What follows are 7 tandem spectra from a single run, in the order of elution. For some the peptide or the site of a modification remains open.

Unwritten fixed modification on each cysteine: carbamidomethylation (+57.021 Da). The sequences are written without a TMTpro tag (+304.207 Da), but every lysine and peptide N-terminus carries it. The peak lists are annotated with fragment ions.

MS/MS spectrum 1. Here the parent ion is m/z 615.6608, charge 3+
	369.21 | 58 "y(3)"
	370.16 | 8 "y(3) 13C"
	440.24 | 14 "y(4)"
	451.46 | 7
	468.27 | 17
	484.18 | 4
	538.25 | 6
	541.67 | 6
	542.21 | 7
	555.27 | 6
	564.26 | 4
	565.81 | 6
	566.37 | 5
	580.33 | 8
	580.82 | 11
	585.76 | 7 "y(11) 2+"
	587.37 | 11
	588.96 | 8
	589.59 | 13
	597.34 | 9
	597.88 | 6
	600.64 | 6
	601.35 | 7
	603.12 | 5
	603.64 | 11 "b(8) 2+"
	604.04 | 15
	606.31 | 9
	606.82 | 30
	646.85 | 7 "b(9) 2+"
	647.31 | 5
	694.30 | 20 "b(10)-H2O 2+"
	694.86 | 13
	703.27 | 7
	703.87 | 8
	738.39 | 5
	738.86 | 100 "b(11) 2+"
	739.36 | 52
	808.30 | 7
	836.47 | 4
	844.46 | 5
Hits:
  QLETQADDSLAPPR, low

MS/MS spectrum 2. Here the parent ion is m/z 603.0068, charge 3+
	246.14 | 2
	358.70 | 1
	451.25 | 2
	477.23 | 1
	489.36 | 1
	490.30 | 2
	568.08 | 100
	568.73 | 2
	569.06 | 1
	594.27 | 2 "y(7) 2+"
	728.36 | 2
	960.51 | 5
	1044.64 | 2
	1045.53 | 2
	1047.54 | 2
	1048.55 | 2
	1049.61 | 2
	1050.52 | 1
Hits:
  LSDWDAVHQK, fairly high
PTMs: only the fixed ones; Molecular formula: C69[13C]14H129N17[15N]4O23; Calculated mass: 1805.9921 Da; Matched intensity: 2%; Protein's organism: Streptomyces formicae; Stretches of unproven order: L1-D3, W4-K10

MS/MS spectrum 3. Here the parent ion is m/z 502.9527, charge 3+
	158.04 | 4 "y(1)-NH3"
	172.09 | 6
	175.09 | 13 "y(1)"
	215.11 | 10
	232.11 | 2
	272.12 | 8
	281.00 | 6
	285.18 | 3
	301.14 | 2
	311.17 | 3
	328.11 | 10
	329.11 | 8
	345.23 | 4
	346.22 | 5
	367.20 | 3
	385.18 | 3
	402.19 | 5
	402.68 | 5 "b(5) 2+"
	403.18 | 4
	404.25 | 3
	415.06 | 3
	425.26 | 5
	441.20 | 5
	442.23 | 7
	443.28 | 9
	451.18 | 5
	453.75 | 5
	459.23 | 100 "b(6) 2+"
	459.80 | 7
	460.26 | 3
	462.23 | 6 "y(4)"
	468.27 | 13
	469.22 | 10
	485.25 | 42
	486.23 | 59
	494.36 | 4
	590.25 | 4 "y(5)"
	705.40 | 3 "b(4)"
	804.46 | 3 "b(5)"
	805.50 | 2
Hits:
  DLTAVLQSAER, fairly high
PTMs: only the fixed ones; Molecular formula: C58[13C]7H112N16[15N]2O22; Calculated mass: 1505.8374 Da; Matched intensity: 35%; Protein's organism: Streptomyces formicae; Stretches of unproven order: D1-A4, S8-E10

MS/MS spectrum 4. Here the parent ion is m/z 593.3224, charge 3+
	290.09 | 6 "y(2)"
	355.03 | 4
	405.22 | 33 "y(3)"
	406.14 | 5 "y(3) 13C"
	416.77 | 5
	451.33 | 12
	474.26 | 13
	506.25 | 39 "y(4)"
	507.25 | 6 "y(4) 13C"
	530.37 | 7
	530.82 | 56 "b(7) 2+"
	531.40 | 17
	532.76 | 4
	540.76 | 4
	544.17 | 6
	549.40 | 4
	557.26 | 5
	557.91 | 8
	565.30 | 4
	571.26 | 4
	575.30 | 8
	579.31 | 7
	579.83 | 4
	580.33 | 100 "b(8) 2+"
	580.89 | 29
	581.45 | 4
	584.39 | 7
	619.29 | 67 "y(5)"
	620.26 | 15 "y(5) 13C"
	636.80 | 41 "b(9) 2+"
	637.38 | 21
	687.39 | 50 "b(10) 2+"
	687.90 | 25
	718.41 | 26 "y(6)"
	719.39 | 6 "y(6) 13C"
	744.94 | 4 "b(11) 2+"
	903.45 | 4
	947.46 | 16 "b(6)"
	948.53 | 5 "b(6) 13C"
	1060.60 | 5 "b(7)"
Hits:
  VLDAEDLVITDDR, high
PTMs: only the fixed ones; Molecular formula: C70[13C]7H129N17[15N]2O28; Calculated mass: 1776.9430 Da; Matched intensity: 70%; Protein's organism: Streptomyces formicae; Stretches of unproven order: V1-D6, D12-R13

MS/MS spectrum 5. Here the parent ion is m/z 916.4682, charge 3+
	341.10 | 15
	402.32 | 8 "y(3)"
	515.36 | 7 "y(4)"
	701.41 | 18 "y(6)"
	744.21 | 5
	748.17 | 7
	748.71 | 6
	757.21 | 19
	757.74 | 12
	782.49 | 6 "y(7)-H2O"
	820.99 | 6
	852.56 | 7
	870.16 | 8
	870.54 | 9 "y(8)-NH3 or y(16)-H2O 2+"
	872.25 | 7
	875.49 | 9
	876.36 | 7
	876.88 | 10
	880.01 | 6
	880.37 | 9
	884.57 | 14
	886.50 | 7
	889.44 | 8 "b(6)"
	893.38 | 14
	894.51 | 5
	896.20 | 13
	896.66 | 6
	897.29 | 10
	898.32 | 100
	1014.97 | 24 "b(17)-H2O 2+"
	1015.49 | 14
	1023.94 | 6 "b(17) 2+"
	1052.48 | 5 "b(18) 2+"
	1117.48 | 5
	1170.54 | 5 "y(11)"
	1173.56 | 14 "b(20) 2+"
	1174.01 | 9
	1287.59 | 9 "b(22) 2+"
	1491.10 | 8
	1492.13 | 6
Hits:
  LVDEAGTELTEDGPESVGEIQVR, low

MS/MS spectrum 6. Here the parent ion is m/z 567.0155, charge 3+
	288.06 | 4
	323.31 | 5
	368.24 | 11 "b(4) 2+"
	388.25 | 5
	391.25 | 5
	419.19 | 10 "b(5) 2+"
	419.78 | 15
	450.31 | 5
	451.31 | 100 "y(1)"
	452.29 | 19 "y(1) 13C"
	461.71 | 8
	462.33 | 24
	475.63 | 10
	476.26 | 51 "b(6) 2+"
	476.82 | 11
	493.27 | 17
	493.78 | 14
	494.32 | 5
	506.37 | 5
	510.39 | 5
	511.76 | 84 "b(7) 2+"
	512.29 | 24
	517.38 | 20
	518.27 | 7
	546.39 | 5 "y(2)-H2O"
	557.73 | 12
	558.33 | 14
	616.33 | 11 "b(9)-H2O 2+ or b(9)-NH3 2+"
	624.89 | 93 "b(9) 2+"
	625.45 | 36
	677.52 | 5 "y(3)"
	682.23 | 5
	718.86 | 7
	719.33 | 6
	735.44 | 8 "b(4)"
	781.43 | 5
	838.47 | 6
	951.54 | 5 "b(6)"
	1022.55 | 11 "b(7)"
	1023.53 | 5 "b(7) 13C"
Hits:
  LM[+15.9949]GITDALLK, fairly high
PTMs: oxidation on M2; Molecular formula: C64[13C]14H137N13[15N]4O21S; Calculated mass: 1698.0247 Da; Matched intensity: 60%; Protein's organism: Streptomyces formicae; Stretches of unproven order: L1-I4

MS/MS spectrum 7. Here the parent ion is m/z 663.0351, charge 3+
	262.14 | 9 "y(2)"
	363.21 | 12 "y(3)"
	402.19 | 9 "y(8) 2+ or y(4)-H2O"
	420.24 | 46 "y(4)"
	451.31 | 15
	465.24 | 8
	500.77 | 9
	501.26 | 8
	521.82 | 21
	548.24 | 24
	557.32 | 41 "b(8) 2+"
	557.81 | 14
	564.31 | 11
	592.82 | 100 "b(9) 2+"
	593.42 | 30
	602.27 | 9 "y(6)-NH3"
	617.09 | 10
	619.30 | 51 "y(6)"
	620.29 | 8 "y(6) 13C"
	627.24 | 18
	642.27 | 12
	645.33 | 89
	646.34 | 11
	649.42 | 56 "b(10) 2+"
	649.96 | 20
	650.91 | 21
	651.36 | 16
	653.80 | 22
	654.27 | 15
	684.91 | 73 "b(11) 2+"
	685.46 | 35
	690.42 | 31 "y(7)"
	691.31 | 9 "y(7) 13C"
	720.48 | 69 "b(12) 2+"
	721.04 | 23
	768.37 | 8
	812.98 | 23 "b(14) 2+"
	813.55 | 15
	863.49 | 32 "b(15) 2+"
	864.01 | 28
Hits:
  GGFSYLIAALAAQGTSR, high
PTMs: only the fixed ones; Molecular formula: C83[13C]7H144N22[15N]2O26; Calculated mass: 1986.0859 Da; Matched intensity: 54%; Protein's organism: Streptomyces formicae; Stretches of unproven order: G1-A8, S16-R17

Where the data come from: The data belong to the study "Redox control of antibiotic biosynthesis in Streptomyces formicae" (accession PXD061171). The material is from Streptomyces formicae. Sample conditions: material: whole-cell biomass; medium: SFM agar; time: 5 days growth. The enzyme used for digestion was trypsin. Instrument used: Orbitrap Eclipse. Fragmentation used: CID. Fragment m/z values are accurate only to about 0.5.